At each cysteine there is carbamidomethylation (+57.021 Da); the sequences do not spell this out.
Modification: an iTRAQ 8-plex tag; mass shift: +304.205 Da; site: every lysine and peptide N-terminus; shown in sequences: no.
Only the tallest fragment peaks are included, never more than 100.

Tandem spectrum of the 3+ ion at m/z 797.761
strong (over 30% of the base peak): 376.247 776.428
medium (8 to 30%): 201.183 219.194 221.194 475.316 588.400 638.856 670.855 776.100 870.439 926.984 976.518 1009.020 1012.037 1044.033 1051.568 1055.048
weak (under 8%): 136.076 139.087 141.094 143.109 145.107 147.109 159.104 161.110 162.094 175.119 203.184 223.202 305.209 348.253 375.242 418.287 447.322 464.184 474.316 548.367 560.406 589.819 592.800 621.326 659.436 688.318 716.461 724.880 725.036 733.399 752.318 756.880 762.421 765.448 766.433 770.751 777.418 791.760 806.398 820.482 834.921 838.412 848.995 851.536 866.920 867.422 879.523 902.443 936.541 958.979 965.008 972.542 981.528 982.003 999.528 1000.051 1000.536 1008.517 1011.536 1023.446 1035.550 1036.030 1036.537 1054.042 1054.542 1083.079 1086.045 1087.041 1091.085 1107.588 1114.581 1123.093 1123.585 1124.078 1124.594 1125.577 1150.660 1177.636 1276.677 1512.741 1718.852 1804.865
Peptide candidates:
1. AVIAGYGDVGKGCAAAM(ox)R (secure, 99%)
Molecular formula: C88[13C]14H171N29[15N]2O30S2 | Bond coverage: 14 of 17 | From protein: Adenosylhomocysteinase (PHATRDRAFT_18319, B7FT14) | Precursor neutral mass: 2390.261 Da | Order not shown by the fragments: G10-K11, C13-A15
Peaks accounted for:
- 136.08: imm(Y)
- 175.12: y1
- 305.21: tag ion
- 348.25: a1
- 376.25: b1
- 447.32: a2
- 475.32: b2
- 560.41: a3
- 588.40: b3
- 621.33: y9++
- 638.86: y10-CH4SO++
- 659.44: b4
- 670.86: y10++
- 688.32: y7-CH4SO
- 716.46: b5
- 724.88: y12-CH4SO++
- 752.32: y7
- 756.88: y12++
- 776.43: precursor-CH4SO+++
- 791.76: precursor-H2O+++
- 820.48: b11++
- 834.92: y14-CH4SO++
- 838.41: y13++
- 849.00: b12++
- 866.92: y14++
- 867.42: y14++ isotope
- 870.44: y15-CH4SO++
- 879.52: b6
- 902.44: y15++
- 926.98: y16-CH4SO++
- 936.54: b7
- 958.98: y16++
- 976.52: y17-CH4SO++
- 1000.05: b15++
- 1008.52: y17++
- 1009.02: y17++ isotope
- 1035.55: b16++
- 1051.57: b8
- 1177.64: y9-CH4SO
- 1512.74: y12

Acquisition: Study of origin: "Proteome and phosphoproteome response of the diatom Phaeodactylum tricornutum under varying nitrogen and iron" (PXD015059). The sample originates from Phaeodactylum tricornutum. Conditions of this sample: material: cells. Peptides were produced with trypsin as the protease. The spectra were recorded on LTQ Orbitrap Velos.